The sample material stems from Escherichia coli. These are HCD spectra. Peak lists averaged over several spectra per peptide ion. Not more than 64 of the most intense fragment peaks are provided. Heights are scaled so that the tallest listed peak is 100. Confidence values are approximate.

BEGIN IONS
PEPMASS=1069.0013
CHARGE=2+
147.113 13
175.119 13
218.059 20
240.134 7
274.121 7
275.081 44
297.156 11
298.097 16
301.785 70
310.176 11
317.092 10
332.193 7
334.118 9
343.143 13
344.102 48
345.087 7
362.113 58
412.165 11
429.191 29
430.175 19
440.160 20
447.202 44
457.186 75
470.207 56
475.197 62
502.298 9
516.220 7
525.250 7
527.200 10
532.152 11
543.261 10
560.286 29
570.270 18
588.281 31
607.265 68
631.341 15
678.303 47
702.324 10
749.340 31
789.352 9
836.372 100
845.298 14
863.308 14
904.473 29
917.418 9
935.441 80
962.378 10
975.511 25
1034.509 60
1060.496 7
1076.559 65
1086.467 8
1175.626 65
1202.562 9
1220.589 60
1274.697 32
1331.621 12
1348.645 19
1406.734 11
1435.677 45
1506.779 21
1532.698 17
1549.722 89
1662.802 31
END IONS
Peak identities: 836.372 y7, 1549.722 y13, 935.441 y8, 457.186 b5-H2O, 607.265 y4, 475.197 b5, 1034.509 y9, 1220.589 y10, 362.113 b4, 470.207 y3, 344.102 b4-H2O, 678.303 y5, 1435.677 y12, 275.081 b3, 447.202 a5, 588.281 b6, 749.340 y6, 1662.802 y14, 560.286 a6, 218.059 b2, 1348.645 y11, 570.270 b6-H2O, 1532.698 y13-NH3, 298.097 internal HC[+57.0215], 147.113 y1, 1331.621 y11-NH3, 310.176 y2, 702.324 b7, 1202.562 b11, 917.418 b9, 789.352 b8, 334.118 a4, 1086.467 b10-NH3, 516.220 internal NSQW, 1060.496 prec-NH3 2+
Leading candidate: C[+57.0215]GGSLINSQWVVSAAHC[+57.0215]YK 99%
Theoretical neutral mass: 2135.9881 Da
Bond coverage: 17 of 18
Order not shown by the fragments: C1-G2